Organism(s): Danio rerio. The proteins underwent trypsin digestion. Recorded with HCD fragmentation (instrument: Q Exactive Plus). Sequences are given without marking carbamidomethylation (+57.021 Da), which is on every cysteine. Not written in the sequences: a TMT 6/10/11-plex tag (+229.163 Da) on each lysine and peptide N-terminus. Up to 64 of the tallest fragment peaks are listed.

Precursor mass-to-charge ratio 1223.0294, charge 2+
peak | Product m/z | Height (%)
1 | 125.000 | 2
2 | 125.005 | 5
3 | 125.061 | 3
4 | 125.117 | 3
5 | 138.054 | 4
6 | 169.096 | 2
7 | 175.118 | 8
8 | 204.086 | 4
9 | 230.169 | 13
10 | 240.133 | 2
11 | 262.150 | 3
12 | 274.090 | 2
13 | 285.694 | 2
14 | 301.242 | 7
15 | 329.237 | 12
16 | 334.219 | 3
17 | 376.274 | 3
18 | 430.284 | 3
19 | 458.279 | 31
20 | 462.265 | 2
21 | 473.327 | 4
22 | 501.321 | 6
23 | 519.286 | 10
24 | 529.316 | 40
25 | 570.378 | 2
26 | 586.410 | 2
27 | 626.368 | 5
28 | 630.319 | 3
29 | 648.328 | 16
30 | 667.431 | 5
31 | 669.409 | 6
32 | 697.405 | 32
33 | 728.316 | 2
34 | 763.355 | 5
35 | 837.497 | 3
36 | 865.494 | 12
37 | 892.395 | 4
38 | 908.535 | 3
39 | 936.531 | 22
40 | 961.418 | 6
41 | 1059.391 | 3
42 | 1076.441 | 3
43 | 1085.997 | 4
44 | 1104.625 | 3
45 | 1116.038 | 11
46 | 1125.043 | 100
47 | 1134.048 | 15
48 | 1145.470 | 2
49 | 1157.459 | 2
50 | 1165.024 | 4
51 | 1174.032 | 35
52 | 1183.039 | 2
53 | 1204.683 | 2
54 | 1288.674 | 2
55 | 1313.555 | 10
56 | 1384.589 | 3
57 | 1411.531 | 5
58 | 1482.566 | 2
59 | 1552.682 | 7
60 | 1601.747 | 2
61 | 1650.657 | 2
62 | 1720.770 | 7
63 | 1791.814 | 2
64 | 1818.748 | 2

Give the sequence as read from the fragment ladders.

Charge 2+ and m/z 1223.0294 put the neutral mass of the precursor at 2444.044 Da.

y ladder as read from the C-terminus, with water plus a proton (19.018) as the base:
y1 175.118: +156.100 = R
y2 262.150: +87.032 = S
y4 462.265: +200.115 = possibly L/I + S, or T + V (order not shown)
y5 519.286: +57.021 = G
y6 648.328: +129.042 = E
y7 763.355: +115.027 = D
y8 892.395: +129.040 = E
y9 1059.391: +166.996 = S(+79.97)
Difference between MH+ and the last y ion: 1385.66 = a stretch of undetermined residues

The b series goes from the N-terminus, and its starting value is a proton (1.007):
b1 329.237: +328.230 = V with the terminal +229.16
b2 458.279: +129.042 = E
b3 529.316: +71.037 = A
b4 626.368: +97.052 = P
b5 697.405: +71.037 = A
b7 865.494: +168.089 = possibly A + P (order not shown)
b8 936.531: +71.037 = A
b10 1104.625: +168.094 = possibly A + P (order not shown)

Given the precursor mass, the b ion at 1104.625 and the y ion at 1059.391 break bonds that are 282.04 apart: a stretch of undetermined residues

Together the steps give VEAPA[168.089]A[168.094][282.04]S[+79.9663]EDEG[200.115]SR, with each open stretch written as its mass.

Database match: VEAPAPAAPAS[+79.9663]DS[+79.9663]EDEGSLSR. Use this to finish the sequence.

Gap 168.089 -> PA (168.090)
Gap 168.094 -> PA (168.090)
Gap 282.04 -> S[+79.9663]D (282.025)
Gap 200.115 -> SL (200.116)
Peptide mass: 2444.035 Da (calculated).

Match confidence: near certain
Peak identities:
  175.12 y1 +R
  262.15 y2 +S
  462.27 y4 +SL
  519.29 y5 +G
  648.33 y6 +E
  763.36 y7 +D
  892.40 y8 +E
  1059.39 y9 +S[+79.9663]
  329.24 b1 +V
  458.28 b2 +E
  529.32 b3 +A
  626.37 b4 +P
  697.41 b5 +A
  865.49 b7 +PA
  936.53 b8 +A
  1104.63 b10 +PA
  630.32 y6-H2O
  961.42 y9-H3PO4
  1076.44 y10-H3PO4
  1411.53 y13-H3PO4
  1482.57 y14-H3PO4
  1650.66 y16-H3PO4
  1818.75 y18-H3PO4
  1288.67 b12-H3PO4
  301.24 a1
  430.28 a2
  501.32 a3
  669.41 a5
  837.50 a7
  908.54 a8
  1174.03 parent-H3PO4++
  169.10 internal AP
  240.13 internal APA
  230.17 intact tag